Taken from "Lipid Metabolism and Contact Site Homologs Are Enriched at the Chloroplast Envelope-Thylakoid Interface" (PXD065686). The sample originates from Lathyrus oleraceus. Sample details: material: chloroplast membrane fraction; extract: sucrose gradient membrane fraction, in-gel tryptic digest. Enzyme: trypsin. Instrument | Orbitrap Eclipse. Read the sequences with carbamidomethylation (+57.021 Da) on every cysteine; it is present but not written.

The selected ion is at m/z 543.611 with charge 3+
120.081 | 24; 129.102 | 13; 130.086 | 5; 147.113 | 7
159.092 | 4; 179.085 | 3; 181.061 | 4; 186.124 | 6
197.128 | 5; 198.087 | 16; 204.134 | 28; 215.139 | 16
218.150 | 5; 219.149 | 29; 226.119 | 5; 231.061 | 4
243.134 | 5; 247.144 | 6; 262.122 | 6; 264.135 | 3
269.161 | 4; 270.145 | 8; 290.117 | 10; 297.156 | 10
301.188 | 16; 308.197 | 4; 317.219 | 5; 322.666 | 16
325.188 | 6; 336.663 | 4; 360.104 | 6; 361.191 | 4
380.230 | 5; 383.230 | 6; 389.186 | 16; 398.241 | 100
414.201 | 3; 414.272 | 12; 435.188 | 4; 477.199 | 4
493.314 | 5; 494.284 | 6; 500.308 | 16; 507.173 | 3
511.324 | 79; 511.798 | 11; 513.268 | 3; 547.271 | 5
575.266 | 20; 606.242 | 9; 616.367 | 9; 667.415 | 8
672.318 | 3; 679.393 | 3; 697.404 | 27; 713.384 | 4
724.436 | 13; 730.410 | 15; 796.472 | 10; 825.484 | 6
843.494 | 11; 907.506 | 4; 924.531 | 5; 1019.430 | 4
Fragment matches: 120.081: imm(F), 129.102: y1-H2O, 130.086: y1-NH3, 147.113: y1, 186.124: y2-H2O, 204.134: y2, 219.149: a2, 231.061: DD internal, 247.144: b2, 301.188: y3, 308.197: IPP internal, 360.104: DDE internal, 380.230: y4-H2O, 398.241: y4, 414.201: PTTGG internal, 477.199: b4, 511.324: y5, 513.268: PTTGGV internal, 606.242: b5, 667.415: y7, 724.436: y8, 825.484: y9, 1019.430: b10
Interpretation: FVDDEPTTGGVIPPGK 0.99
Modified residues: none
Elemental formula: C73H113N17O25
Bonds covered: 12 of 15
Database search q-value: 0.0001
Organism: Pisum sativum
Order not fixed by the main ion series: F1-V2, P6-T7
Another precursor seems to contribute: ELLNGELVAK (2+), giving 218.150: y2, 243.134: b2, 317.219: y3, 616.367: y6, 730.410: y7, 843.494: y8